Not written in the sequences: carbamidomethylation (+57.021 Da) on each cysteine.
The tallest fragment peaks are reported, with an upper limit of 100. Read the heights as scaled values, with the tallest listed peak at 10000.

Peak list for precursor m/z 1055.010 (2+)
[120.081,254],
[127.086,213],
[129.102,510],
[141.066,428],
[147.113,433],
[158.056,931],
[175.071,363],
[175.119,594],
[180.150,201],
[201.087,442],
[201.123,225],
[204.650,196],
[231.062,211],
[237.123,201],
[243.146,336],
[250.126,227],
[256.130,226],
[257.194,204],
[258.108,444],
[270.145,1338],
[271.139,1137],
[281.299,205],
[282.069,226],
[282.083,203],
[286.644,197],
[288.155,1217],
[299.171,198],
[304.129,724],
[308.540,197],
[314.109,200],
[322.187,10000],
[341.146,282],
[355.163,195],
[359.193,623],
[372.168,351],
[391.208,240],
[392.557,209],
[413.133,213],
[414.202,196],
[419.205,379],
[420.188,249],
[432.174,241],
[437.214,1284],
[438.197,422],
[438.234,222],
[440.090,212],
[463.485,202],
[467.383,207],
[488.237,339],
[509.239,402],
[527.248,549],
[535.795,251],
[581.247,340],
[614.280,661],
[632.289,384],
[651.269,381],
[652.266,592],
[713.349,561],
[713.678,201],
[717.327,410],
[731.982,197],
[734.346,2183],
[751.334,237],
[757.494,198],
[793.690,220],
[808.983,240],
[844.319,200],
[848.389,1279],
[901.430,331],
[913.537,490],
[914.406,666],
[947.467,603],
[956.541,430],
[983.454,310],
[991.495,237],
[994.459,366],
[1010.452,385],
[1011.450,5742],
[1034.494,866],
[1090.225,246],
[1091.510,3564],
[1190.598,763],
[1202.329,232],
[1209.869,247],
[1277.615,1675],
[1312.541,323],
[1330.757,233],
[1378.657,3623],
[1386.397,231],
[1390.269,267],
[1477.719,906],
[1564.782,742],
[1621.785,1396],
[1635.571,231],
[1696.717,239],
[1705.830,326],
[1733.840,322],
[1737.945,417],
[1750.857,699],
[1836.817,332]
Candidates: {"SSLAEGSVTSVGSVNPAEN(deam)FR": "99%"}
PTMs: deamidation on N19 | Molecular formula: C88H141N25O35 | Monoisotopic mass: 2108.0022 Da | Matched intensity: 56% | Source protein: X-ray repair cross-complementing protein 5 (XRCC5, P13010) | Position in protein: 579-599 | Protein's organism: Homo sapiens | Observed mass: 2108.005 Da | Order not shown by the fragments: G6-S7, S10-V11, P16-E18
Peak labels: 175.119 -> y1, 322.187 -> y2, 437.214 -> y3, 734.346 -> y6, 848.389 -> y7, 947.467 -> y8, 1034.494 -> y9, 1091.510 -> y10, 1277.615 -> y12, 1378.657 -> y13, 1477.719 -> y14, 1621.785 -> y16, 175.071 -> b2, 288.155 -> b3, 359.193 -> b4, 488.237 -> b5, 632.289 -> b7, 419.205 -> y3-18, 420.188 -> y3-17, 717.327 -> y6-17, 270.145 -> b3-18, 527.248 -> b6-18, 614.280 -> b7-18, 713.349 -> b8-18, 901.430 -> b10-18, 201.087 -> AE internal, 201.123 -> SL internal, 258.108 -> AEG internal, 120.081 -> immonium F

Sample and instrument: The sample analysed here came from Homo sapiens. Precursors were fragmented using HCD.